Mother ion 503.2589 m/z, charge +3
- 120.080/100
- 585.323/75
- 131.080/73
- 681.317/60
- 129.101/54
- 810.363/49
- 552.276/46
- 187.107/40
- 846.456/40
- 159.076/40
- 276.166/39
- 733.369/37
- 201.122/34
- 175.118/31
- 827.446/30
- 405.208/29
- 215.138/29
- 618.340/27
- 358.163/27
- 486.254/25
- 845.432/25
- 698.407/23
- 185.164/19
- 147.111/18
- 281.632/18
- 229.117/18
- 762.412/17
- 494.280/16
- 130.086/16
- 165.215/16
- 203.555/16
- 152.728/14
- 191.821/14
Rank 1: KVEEVLEEFETR
Chance of being right: 0.99
Molecular formula: C66H106N16O24 | Precursor error: -1.1 ppm | Matched intensity: 52% | Backbone bonds with an ion: 8 of 11 | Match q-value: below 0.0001 | Protein's organism: Caenorhabditis elegans | Precursor neutral mass: 1506.755 Da | Order not shown by the fragments: K1-E4
Fragment assignments:
- 120.080/100 "immonium F"
- 585.323/75 "b5"
- 131.080/73 "?"
- 681.317/60 "y5"
- 129.101/54 "?"
- 810.363/49 "y6"
- 552.276/46 "y4"
- 187.107/40 "?"
- 846.456/40 "?"
- 159.076/40 "?"
- 276.166/39 "y2"
- 733.369/37 "?"
- 201.122/34 "VE-CO internal"
- 175.118/31 "y1"
- 827.446/30 "b7"
- 405.208/29 "y3"
- 215.138/29 "?"
- 618.340/27 "?"
- 358.163/27 "VEE internal"
- 486.254/25 "b4"
- 845.432/25 "?"
- 698.407/23 "b6"
- 185.164/19 "?"
- 147.111/18 "?"
- 281.632/18 "?"
- 229.117/18 "VE internal"
- 762.412/17 "?"
- 494.280/16 "?"
- 130.086/16 "?"
- 165.215/16 "?"
- 203.555/16 "?"
- 152.728/14 "?"
- 191.821/14 "?"

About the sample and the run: Organism: Caenorhabditis elegans. Sample conditions: material: embryos; treatment: heat stress (26 °C); extract: GFP-Trap immunoprecipitation. The digest was prepared with trypsin. Note that the data were acquired on Orbitrap Exploris 480 with HCD fragmentation.